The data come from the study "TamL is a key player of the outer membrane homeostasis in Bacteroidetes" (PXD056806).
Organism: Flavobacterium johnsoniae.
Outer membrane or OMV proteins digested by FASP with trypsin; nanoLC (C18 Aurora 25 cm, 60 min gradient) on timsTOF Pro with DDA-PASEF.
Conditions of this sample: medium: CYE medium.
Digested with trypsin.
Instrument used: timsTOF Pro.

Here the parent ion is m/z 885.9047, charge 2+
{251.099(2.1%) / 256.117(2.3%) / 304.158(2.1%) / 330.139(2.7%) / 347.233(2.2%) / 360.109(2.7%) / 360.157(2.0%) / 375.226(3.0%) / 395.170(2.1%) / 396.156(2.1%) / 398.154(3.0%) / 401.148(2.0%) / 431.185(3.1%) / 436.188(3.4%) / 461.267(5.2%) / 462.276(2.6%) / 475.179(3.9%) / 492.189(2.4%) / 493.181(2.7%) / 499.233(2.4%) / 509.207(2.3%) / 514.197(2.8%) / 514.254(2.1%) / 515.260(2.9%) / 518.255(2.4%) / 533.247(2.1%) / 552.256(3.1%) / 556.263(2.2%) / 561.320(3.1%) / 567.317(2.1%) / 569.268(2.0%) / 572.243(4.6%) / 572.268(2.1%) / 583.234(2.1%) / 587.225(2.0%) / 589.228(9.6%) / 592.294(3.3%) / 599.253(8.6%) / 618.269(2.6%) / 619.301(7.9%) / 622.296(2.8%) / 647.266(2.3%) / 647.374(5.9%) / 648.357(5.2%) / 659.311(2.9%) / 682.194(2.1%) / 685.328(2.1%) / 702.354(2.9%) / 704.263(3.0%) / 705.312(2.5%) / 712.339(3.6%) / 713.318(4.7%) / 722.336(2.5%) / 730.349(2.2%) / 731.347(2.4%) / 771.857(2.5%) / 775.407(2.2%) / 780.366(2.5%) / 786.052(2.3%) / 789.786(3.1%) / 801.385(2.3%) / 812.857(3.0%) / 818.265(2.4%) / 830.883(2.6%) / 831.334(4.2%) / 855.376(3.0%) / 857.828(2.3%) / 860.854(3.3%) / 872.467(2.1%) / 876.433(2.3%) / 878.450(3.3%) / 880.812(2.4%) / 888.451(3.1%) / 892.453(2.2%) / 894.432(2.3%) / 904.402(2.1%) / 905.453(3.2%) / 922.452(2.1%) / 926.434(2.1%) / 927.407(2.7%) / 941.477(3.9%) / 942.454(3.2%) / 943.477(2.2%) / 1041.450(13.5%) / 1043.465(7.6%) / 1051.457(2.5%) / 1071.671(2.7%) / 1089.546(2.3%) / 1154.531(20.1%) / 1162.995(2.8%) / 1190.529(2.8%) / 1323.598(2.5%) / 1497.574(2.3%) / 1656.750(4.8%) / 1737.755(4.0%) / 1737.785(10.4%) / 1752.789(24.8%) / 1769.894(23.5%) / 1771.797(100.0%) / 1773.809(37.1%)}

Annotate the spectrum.
y4+ 518.255
y5+ 619.301
y8+ 926.434
y9+ 1041.450
y10+ 1154.531
y14+ 1656.750
b3+ 330.139
b4+ 431.185
b6+ 730.349
y11-NH3+ 1323.598
b5-H2O+ 599.253
b6-H2O+ 712.339
b6-NH3+ 713.318
a6+ 702.354

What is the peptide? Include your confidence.
NTNTWLN(+0.98)GSYTDDIR
Certainty: 85%
Alternatives: something unlisted (15%)

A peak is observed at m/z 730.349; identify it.
m/z 730.349 is due to b6+, that is, the first 6 residues (NTNTWL), charge 1+.

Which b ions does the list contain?
b3, b4 and b6.

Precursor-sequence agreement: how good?
Error +5.2 ppm vs. calculated m/z 885.9001.

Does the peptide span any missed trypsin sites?
No, none.